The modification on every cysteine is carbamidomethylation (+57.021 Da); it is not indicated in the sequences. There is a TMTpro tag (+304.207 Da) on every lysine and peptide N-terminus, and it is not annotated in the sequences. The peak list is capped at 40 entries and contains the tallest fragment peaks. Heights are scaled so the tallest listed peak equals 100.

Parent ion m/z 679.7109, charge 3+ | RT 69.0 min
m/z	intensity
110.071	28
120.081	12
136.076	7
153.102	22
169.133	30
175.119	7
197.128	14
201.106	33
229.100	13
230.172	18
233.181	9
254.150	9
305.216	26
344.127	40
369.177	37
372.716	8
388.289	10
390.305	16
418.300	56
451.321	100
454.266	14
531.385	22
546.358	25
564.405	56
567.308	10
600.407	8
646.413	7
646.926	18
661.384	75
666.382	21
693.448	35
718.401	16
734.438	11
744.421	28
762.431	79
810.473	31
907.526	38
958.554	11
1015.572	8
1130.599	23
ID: LQDTPVGDPMDLK
Confidence: 99%
Close rivals: none
PTMs: only the fixed ones | Elemental formula: C77[13C]14H151N17[15N]4O28S | Theoretical neutral mass: 2036.1109 Da | Intensity explained: 75% | Cleavages seen: 10 of 12 | Source protein: Polyamine-transporting ATPase 13A2 (ATP13A2, Q9NQ11) | Residues: 564-576 | Taxon: Homo sapiens | Order taken from the database: P5-V6, M10-D11
Peak identities: 169.133 internal PV-CO, 197.128 internal PV, 201.106 internal PM-CO, 229.100 internal PM, 254.150 internal PVG, 305.216 cleaved tag, 344.127 internal DPM, 369.177 internal PVGD, 390.305 a1, 418.300 b1, 451.321 y1, 454.266 y5(2+), 546.358 b2, 564.405 y2, 661.384 b3, 734.438 a4, 744.421 b4-H2O, 762.431 b4, 810.473 y4, 907.526 y5, 958.554 b6, 1015.572 b7, 1130.599 b8

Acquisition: Derived from Homo sapiens. Proteins were digested with trypsin. Acquired with HCD fragmentation.